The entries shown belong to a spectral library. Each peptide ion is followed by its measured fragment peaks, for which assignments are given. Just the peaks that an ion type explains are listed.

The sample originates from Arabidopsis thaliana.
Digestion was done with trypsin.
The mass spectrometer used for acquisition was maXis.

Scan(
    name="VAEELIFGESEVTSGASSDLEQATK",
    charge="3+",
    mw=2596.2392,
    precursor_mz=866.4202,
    masses=[248.161, 319.198, 429.194, 443.211, 447.256, 514.290, 525.263, 542.283, 576.296, 597.286, 655.363, 689.383, 802.440, 804.416, 859.446, 891.444, 971.945, 978.474, 1032.480, 1049.520, 1076.528, 1088.520, 1106.537, 1193.561, 1294.615, 1393.676],
    heights=[11, 15, 15, 16, 18, 19, 27, 77, 26, 12, 100, 12, 38, 31, 35, 52, 15, 76, 21, 27, 12, 12, 67, 20, 19, 13],
    annotation=["y2", "y3", "b4", "internal-AEEL", "y4", "a5", "y10^2+", "b5", "y5", "y12^2+", "b6", "y6", "b7", "y7", "b8", "y8", "y19^2+", "y9", "y10-NH3", "y10", "y21-NH3^2+", "y11-H2O", "y11", "y12", "y13", "y14"]
)
Match probability: 0.99